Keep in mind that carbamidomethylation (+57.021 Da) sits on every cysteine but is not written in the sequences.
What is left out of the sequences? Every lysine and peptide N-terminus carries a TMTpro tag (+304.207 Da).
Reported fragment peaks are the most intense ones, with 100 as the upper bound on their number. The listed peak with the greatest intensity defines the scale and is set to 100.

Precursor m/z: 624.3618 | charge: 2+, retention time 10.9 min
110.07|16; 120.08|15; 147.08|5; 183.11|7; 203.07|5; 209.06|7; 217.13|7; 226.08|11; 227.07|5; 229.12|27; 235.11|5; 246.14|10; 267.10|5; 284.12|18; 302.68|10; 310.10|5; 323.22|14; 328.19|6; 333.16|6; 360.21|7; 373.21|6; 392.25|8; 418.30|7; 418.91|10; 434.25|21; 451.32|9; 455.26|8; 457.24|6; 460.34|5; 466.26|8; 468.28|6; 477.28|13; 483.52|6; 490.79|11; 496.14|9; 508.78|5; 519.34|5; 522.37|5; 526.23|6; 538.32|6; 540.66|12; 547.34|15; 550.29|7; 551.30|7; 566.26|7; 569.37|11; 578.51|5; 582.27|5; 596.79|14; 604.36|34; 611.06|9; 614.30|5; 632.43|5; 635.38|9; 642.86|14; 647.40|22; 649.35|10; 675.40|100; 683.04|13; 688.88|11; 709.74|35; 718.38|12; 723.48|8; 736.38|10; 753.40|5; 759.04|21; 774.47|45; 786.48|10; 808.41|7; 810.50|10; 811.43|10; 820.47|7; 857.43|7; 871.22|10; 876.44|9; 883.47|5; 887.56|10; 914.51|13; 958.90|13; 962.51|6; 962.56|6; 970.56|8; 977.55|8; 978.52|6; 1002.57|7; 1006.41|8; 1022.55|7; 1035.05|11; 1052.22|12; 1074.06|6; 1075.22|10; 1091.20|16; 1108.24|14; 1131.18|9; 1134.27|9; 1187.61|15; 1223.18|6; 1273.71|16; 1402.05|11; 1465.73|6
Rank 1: ELGAVIDQV
Confidence: 99%
Modified residues: only the fixed ones | Calculated monoisotopic mass: 1246.7094 Da | Explained intensity: 27% | Bond coverage: 7 of 8 | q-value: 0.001 | Protein match: Atlastin-1 (ATL1, Q8WXF7) | Organism: Homo sapiens | Neutral mass: 1246.709 Da
Fragment ions:
675.40,b4
774.47,b5
604.36,b3
229.12,y2-NH3
647.40,a4
434.25,b1
547.34,b2
887.56,b6
246.14,y2
1002.57,b7
328.19,internal VID
519.34,a2

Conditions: In terms of species, the sample is from Homo sapiens. Sample conditions: run type: fraction series; material: spinal cord tissue; extract: high-pH reversed-phase peptide fraction; fraction: 56. Digested with trypsin. Acquisition: HCD on Orbitrap Astral.